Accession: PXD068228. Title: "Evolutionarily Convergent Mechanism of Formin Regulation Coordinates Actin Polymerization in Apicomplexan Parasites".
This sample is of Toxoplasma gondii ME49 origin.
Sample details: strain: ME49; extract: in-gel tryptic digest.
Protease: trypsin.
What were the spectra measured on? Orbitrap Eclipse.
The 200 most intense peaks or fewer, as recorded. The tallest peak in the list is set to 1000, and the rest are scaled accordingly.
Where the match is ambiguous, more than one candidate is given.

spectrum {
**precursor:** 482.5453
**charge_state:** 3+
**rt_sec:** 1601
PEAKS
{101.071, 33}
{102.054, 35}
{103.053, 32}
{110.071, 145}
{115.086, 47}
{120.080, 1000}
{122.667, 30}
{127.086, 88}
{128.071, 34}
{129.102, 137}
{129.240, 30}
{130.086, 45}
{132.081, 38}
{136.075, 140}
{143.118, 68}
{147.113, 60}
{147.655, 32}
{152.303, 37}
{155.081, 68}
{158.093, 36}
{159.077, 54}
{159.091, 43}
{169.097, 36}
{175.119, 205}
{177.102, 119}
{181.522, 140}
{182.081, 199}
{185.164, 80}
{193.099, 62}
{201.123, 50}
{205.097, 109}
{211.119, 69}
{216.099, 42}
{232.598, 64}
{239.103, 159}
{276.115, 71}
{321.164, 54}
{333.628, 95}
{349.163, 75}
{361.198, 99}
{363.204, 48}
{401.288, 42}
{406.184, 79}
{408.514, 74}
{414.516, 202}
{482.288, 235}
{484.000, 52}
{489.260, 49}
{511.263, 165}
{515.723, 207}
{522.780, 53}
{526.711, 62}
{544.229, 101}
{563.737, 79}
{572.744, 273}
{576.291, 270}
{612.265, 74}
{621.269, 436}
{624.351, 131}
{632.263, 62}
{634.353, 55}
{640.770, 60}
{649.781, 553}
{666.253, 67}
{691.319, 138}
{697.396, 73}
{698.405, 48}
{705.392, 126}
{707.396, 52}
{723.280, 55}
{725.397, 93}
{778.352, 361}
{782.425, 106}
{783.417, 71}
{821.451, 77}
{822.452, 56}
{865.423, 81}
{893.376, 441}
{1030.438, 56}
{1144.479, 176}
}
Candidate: FGPGGHDSDSQWR (almost certain, 99%)
Modified residues: none
Formula: C62H84N20O21
Calculated mass: 1444.6120 Da
Error: +1.4 ppm
Precursor neutral mass: 1444.614 Da
Residues whose order the peaks leave open: none
What each peak is:
175.119,y1 +R
361.198,y2 +W
489.260,y3 +Q
576.291,y4 +S
691.319,y5 +D
778.352,y6 +S
893.376,y7 +D
1030.438,y8 +H
515.723,y8(2+)
544.229,y9(2+) +G
1144.479,y10 +G
572.744,y10(2+)
621.269,y11(2+) +P
414.516,y11(3+)
649.781,y12(2+) +G
205.097,b2 +FG
158.093,y1-NH3
563.737,y10-H2O(2+)
612.265,y11-H2O(2+)
640.770,y12-H2O(2+)
177.102,a2
127.086,internal GP-CO
155.081,internal GP
216.099,internal SQ
349.163,internal PGGH
101.071,Q immonium
110.071,H immonium
120.080,F immonium
159.091,W immonium